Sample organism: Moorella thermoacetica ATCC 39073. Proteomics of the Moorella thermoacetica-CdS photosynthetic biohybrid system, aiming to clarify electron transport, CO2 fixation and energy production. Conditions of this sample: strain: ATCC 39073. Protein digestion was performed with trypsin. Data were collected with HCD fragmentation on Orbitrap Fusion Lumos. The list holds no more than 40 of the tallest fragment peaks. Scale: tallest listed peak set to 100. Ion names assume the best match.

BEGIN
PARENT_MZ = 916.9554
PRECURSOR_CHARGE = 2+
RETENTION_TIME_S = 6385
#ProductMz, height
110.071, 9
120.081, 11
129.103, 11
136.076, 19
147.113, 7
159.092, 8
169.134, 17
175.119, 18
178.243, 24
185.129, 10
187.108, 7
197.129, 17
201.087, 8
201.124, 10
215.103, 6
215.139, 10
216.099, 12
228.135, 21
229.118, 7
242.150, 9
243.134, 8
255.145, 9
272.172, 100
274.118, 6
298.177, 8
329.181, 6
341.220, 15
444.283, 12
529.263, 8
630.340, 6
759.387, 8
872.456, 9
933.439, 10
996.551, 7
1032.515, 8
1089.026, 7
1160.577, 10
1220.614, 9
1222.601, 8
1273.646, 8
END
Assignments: 175.119 = y1+ +R; 272.172 = y2+ +P; 933.439 = y8+; 1032.515 = y9+ +V; 1160.577 = y10+ +Q; 1273.646 = y11+ +L; 255.145 = y2-NH3+; 341.220 = internal LQV; 120.081 = imm F
Putative peptide: TEESLLQVINDFGDPR (highly likely)
PTMs: none; Theoretical neutral mass: 1831.8952 Da; Matched intensity: 38%; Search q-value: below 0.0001; Organism: Moorella thermoacetica; Stretches of unproven order: T1-L5, I9-D14